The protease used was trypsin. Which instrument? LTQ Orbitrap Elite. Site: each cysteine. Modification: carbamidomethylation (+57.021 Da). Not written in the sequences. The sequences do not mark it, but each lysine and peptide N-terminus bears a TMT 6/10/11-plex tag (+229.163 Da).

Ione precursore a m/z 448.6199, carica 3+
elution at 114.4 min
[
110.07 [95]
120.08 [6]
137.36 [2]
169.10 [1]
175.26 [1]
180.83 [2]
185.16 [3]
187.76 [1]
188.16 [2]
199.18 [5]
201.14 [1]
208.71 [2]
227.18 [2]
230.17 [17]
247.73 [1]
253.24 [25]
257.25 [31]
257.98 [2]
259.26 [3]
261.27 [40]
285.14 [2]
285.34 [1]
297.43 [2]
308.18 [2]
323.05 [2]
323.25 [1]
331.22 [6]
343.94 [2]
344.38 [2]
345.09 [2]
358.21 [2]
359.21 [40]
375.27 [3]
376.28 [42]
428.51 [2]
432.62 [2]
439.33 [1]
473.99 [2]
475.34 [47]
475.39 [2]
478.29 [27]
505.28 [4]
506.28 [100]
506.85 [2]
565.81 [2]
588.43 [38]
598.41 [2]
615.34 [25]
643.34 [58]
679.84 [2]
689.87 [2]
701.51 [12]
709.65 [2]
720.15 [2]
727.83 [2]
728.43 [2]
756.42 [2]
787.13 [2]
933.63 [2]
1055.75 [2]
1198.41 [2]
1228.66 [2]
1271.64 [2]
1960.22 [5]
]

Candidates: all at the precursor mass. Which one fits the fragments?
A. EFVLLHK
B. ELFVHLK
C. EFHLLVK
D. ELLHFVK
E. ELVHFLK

EFHLLVK, candidate C. Ion matches (b and y): 3 for A, 2 for B, 8 for C, 3 for D and 2 for E.

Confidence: confident
Peaks accounted for:
376.28,y1
475.34,y2
588.43,y3
701.51,y4
359.21,b1
506.28,b2
643.34,b3
756.42,b4
331.22,a1
478.29,a2
615.34,a3
728.43,a4
199.18,int LL-CO
227.18,int LL
285.14,int FH
110.07,H immonium
120.08,F immonium
230.17,intact tag